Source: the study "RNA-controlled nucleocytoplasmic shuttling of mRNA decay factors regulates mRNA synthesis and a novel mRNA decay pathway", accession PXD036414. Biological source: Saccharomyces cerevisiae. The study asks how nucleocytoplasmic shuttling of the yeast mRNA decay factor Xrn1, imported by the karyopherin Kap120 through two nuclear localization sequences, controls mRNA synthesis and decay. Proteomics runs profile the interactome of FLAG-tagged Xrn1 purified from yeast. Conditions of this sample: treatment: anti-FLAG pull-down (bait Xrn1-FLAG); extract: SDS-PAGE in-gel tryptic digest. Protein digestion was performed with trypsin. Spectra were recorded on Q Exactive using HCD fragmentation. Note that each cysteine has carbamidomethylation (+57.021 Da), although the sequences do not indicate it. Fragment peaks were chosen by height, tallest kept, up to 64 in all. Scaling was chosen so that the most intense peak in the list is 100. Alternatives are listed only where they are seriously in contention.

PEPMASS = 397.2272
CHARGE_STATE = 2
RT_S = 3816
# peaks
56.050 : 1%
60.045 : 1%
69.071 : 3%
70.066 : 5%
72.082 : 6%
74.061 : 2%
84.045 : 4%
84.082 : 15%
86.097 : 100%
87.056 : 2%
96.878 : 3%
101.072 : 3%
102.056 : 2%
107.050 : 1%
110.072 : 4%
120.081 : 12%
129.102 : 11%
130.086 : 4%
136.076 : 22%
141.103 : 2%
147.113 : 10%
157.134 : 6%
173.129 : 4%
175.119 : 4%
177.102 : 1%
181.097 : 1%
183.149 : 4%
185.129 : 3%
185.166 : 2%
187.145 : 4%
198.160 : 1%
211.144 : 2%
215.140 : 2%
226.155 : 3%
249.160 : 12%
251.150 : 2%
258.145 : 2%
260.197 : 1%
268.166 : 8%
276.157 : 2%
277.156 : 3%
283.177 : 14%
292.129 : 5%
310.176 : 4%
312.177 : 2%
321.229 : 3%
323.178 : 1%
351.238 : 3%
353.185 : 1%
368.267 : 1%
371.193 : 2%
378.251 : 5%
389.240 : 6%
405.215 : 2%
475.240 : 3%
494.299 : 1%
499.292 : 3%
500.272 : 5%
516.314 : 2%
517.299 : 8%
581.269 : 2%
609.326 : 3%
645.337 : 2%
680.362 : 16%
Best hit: LAGYLEK [0.45]; LADAIYK [0.15]
Precursor neutral mass: 792.440 Da
Labelled peaks for the first candidate: 84.045 immonium E-H2O, 84.082 immonium K-NH3, 86.097 immonium L/I, 102.056 immonium E, 129.102 y1-H2O, 130.086 y1-NH3, 136.076 immonium Y, 147.113 y1, 157.134 a2, 185.129 b2, 249.160 internal-YL-CO, 258.145 y2-H2O, 276.157 y2, 277.156 internal-YL, 292.129 internal-AGY, 389.240 y3, 405.215 b4, 609.326 y5, 680.362 y6